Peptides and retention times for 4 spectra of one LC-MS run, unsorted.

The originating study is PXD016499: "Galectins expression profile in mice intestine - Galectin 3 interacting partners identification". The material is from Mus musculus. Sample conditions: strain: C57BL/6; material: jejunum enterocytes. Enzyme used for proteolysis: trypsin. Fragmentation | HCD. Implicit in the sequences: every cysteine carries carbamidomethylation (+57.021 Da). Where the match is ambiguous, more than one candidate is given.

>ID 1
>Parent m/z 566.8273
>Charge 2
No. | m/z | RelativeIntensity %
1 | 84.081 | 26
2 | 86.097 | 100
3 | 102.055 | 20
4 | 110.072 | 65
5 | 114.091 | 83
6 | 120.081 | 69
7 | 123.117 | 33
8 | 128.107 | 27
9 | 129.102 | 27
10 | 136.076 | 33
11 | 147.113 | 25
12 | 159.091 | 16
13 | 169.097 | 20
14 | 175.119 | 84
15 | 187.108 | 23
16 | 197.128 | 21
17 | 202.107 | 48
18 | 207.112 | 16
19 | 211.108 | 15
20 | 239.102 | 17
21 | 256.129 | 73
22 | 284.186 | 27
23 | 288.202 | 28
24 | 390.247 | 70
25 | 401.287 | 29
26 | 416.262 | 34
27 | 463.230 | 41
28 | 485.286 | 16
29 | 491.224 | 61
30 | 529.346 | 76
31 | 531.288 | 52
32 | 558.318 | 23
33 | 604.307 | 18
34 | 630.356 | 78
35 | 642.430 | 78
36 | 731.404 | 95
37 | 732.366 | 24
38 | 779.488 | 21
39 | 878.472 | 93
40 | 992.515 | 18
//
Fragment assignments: Imm-L/I (86.097), Imm-E (102.055), Imm-H (110.072), y1+ (175.119), a2+ (197.128), b2-H2O+ (207.112), y2+ (288.202), y6++ (390.247), y3+ (401.287), a4+ (463.230), b4+ (491.224), y4+ (529.346), precursor-NH3++ (558.318), b5+ (604.307), y5+ (642.430), b6+ (732.366), y6+ (779.488)
Best candidate: (pyro)-QLEHLQLLR
Assignment confidence: almost certain
Other candidates: none found
Recorded at 81.0 min

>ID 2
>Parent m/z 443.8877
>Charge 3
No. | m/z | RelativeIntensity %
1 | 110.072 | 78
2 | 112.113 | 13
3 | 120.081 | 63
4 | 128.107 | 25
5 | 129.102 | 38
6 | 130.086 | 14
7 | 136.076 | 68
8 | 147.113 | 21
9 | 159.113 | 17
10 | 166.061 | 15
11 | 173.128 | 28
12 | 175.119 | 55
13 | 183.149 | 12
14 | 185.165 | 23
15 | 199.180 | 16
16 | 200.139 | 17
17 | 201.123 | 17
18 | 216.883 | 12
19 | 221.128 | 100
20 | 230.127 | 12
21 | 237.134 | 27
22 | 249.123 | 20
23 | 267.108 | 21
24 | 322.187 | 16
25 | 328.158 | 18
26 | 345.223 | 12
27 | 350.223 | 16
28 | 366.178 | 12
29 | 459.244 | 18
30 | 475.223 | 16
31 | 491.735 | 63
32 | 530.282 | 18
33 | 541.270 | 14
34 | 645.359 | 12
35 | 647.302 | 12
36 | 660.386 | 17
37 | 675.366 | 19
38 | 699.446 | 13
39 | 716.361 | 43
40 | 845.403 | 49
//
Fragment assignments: Imm-H (110.072), Imm-F (120.081), y1+ (175.119), a2+ (221.128), y3++ (230.127), int. VH (237.134), b2+ (249.123), int. HE (267.108), y2+ (322.187), y7+++ (328.158), int. VHE (366.178), y3+ (459.244), y7++ (491.735), y4+ (530.282), y8++ (541.270), y5+ (716.361), y6+ (845.403)
Best candidate: TFVHEWAHFR
Assignment confidence: almost certain
Other candidates: none found
Recorded at 47.4 min

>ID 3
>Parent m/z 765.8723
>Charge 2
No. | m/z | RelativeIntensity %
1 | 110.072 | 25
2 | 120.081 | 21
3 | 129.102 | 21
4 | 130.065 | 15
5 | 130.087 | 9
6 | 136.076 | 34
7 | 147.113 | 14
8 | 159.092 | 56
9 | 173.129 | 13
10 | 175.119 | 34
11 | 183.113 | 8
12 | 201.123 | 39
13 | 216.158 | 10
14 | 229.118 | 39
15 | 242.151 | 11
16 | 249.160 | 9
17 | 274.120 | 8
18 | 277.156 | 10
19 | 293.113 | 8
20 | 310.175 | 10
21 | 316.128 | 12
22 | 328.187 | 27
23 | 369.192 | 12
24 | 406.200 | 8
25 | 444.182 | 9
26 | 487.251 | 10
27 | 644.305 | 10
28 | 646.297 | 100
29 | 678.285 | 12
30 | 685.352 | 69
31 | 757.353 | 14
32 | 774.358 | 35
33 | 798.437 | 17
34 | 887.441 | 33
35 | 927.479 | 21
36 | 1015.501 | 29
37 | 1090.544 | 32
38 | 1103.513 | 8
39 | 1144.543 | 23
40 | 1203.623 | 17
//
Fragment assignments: Imm-W (159.092), a2+ (173.129), y1+ (175.119), b2-H2O+ (183.113), b2+ (201.123), int. QL (242.151), int. SW (274.120), int. WE (316.128), b3-H2O+ (369.192), b5+ (644.305), y5+ (646.297), precursor-NH3++ (757.353), y6+ (774.358), y7+ (887.441), y8+ (1015.501), y9+ (1144.543)
Best candidate: LSWEQLQPCVDR
Assignment confidence: almost certain
Other candidates: none found
Recorded at 76.9 min

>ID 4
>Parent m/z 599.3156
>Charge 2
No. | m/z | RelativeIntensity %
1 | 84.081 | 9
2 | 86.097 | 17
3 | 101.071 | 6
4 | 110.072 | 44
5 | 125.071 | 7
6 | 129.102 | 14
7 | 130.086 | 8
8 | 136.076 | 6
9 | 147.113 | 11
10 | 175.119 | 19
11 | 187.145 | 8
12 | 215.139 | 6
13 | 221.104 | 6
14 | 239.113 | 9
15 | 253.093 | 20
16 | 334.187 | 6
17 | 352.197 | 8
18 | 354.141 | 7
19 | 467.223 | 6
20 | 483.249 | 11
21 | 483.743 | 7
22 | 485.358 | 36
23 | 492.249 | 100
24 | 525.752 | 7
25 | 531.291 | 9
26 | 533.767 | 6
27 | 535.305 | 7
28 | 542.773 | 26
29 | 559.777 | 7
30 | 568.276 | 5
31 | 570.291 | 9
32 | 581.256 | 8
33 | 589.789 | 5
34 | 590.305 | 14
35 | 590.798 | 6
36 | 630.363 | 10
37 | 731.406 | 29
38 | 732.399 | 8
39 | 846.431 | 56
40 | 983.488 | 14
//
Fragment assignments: Imm-L/I (86.097), Imm-Q (101.071), Imm-H (110.072), y1+ (175.119), a2+ (187.145), b2+ (215.139), int. TH-H2O (221.104), int. TH (239.113), int. HD (253.093), b3-H2O+ (334.187), b3+ (352.197), int. THD (354.141), b4+ (467.223), y8-H2O++ (483.249), y8-NH3++ (483.743), y8++ (492.249), y4+ (531.291), y9-H2O++ (533.767), y9++ (542.773), b5+ (568.276), precursor-H2O++ (590.305), precursor-NH3++ (590.798), y5+ (630.363), y6+ (731.406), y7+ (846.431), y8+ (983.488)
Best candidate: LTHDTVEQVR
Assignment confidence: almost certain
Other candidates: none found
Recorded at 23.5 min